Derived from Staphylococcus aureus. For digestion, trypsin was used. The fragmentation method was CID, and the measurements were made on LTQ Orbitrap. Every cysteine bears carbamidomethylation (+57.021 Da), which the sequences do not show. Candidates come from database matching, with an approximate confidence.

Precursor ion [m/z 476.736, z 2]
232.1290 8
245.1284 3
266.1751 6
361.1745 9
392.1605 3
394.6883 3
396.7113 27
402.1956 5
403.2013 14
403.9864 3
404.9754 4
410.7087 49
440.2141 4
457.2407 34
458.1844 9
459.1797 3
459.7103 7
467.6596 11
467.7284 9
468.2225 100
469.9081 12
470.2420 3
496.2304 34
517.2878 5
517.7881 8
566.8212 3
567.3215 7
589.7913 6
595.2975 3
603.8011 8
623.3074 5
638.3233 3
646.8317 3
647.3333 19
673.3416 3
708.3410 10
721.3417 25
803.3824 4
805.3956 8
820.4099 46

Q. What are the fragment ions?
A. y2 +VN = 232.13, y4 +PQ = 457.24, y6 +NH = 708.34, y7 +P = 805.40, y7^2+ = 403.20, b2 +FP = 245.13, b4 +NH = 496.23, b6 +PQ = 721.34, b6^2+ = 361.17, b7 +V = 820.41, b7^2+ = 410.71, y4-17 = 440.21, y7-17^2+ = 394.69, b7-17 = 803.38, b7-17^2+ = 402.20, p-18^2+ = 467.73, p-17^2+ = 468.22, int(PNHPQV) = 673.34

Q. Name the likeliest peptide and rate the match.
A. FPNHPQVN [98%]